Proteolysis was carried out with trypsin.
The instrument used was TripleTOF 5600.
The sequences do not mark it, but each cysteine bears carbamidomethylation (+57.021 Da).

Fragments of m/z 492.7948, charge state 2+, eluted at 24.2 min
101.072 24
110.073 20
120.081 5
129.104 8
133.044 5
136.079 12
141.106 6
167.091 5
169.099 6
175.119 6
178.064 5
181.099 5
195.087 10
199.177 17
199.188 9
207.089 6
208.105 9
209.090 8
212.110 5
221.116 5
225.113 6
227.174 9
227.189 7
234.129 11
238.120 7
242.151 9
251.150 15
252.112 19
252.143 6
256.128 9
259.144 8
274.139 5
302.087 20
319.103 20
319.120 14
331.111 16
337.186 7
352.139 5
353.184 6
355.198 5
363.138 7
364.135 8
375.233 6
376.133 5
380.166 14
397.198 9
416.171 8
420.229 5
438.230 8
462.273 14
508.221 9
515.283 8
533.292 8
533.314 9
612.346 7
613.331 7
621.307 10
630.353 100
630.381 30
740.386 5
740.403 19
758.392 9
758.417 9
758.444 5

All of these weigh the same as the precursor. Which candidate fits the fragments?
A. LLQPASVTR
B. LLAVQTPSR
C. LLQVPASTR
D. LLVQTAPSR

Best fit: A
Matched fragment ions of the b and y series: 7 for A, 3 for B, 4 for C and 3 for D.

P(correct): 99%
Labelled peaks: 101.072 is immonium Q | 175.119 is y(1) | 199.177 is a(2) | 227.174 is b(2) | 238.120 is internal PAS-H2O | 256.128 is internal PAS | 259.144 is y(2)-NH3 | 355.198 is internal PASV | 375.233 is y(3) | 462.273 is y(4) | 515.283 is y(5)-H2O | 533.314 is y(5) | 612.346 is y(6)-H2O | 613.331 is y(6)-NH3 | 630.353 is y(6) | 740.403 is y(7)-H2O | 758.417 is y(7)